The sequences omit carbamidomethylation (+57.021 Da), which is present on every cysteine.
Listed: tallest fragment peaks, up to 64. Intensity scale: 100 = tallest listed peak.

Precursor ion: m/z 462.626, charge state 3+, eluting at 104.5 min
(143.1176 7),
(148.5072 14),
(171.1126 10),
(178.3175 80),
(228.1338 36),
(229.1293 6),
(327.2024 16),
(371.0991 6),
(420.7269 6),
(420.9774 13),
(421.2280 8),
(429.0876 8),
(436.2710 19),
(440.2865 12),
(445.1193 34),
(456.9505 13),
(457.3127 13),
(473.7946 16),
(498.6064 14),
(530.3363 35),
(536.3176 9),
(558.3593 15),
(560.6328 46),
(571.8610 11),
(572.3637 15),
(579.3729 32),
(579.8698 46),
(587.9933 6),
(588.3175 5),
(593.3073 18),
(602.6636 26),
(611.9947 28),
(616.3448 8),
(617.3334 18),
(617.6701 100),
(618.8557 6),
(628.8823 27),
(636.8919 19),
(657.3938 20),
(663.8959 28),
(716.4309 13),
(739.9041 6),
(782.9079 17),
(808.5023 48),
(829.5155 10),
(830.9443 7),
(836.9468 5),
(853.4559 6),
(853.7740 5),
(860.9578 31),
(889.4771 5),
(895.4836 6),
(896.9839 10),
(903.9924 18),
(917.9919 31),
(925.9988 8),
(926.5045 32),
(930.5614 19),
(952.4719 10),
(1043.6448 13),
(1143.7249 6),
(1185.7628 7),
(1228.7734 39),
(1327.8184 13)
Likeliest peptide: LNVITLHLPPLR, 99%
Modifications: none | Explained intensity: 37% | Backbone bonds with an ion: 8 of 11 | Precursor neutral mass: 1384.856 Da | Order not shown by the fragments: L8-L11
Fragment matches:
- c7, 808.50
- y10^2, 579.87
- c11, 1228.77
- b2, 228.13
- y9^2, 530.34
- z5, 579.37
- z11^2, 628.88
- z8, 930.56
- y11^2, 636.89
- b3, 327.20
- y8^2, 473.79
- c5, 558.36
- z10^2 M+1, 572.36
- prec-NH3^3, 456.95
- z6, 716.43
- z9, 1043.64
- c4, 457.31
- b4, 440.29
- z10^2, 571.86
- z7, 829.52
- z10+H, 1143.72

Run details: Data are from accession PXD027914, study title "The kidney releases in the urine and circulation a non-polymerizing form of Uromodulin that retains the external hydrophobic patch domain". Conditions of this sample: organism: Homo sapiens; method: Orbitrap Fusion Lumos, trypsin digest, EThcD. Protease for the digest: trypsin. These are EThcD spectra.